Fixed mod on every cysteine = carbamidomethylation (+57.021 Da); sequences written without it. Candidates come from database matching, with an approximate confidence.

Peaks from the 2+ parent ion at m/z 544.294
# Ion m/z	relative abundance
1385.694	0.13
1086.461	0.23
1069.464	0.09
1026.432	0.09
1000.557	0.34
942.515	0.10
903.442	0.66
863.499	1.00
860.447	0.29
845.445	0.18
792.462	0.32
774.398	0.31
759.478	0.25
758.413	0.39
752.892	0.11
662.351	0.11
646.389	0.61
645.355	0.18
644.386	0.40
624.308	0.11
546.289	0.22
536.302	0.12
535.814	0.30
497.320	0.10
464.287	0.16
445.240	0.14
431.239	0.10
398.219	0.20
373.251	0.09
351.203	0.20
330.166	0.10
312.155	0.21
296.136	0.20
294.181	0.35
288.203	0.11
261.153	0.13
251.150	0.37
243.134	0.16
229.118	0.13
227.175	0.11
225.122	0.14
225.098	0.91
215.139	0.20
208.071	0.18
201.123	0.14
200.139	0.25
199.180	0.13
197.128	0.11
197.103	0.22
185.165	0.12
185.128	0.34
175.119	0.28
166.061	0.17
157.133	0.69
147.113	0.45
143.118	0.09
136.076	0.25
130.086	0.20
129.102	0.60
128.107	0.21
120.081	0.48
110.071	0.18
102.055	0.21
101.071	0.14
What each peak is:
immonium Q 101.071
immonium H 110.071
immonium F 120.081
y1-18 129.102
y1-17 130.086
y1 147.113
a2 197.103
b2 225.098
y2 294.181
b3 296.136
y3 351.203
y4 464.287
b6 624.308
y7 792.462
y8 863.499
y9 1000.557
Likeliest peptide: SHASQILGFK
Assignment confidence: strong
Elemental formula: C49H78N14O14
Theoretical neutral mass: 1086.5822 Da
Explained intensity: 36%
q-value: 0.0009
Measured neutral mass: 1086.573 Da

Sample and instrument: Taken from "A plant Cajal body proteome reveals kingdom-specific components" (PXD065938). Derived from Nicotiana benthamiana. The sample: material: leaf nuclear fractions and isolated Cajal bodies; extract: fluorescence-activated sorted nuclei and particles, crosslink reversed; method: label-free, Orbitrap Exploris 480, top20 HCD; pooled peak list. For digestion, trypsin was used. Processing: isotope clusters collapsed and converted to charge 1; other peaks left as measured.